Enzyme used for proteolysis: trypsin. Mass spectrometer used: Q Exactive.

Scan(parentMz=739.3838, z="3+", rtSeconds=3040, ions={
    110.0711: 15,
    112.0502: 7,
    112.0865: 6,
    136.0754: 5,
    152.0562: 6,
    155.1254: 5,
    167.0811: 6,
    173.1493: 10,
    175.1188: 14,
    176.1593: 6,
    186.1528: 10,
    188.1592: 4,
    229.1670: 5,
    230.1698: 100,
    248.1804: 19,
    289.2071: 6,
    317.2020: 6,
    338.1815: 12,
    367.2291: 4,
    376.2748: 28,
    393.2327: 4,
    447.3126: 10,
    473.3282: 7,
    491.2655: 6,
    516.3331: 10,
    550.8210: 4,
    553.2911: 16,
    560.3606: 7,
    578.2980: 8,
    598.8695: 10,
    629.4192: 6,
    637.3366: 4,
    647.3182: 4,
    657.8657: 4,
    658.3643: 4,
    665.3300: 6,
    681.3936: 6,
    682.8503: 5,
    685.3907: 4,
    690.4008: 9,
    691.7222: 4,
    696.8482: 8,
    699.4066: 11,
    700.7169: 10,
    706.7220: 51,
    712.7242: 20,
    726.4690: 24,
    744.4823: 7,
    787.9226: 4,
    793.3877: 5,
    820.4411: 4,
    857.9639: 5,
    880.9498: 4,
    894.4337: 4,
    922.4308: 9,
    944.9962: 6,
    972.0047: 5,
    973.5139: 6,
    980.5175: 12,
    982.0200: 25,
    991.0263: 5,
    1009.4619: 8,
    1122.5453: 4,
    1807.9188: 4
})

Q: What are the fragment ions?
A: 376.2748: y1 +K(+229.16); 447.3126: y2 +A; 317.2020: b1 +(+229.16)-S; 491.2655: b3 +SS; 578.2980: b4 +S; 665.3300: b5 +S; 793.3877: b6 +Q; 922.4308: b7 +E; 1009.4619: b8 +S; 1122.5453: b9 +L; 696.8482: b11^2 +NR; 516.3331: y3-H3PO4; 629.4192: y4-H3PO4; 726.4690: y5-H3PO4; 598.8695: y9-H3PO4^2; 857.9639: y14-H3PO4^2; 647.3182: b5-H2O; 289.2071: a1; 637.3366: a5; 894.4337: a7; 706.7220: precursor-H3PO4^3; 112.0865: immonium R-NH3; 230.1698: whole tag

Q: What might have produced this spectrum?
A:
1) (+229.16)-SSSSSQESLNRPLS(+79.97)AK(+229.16): secure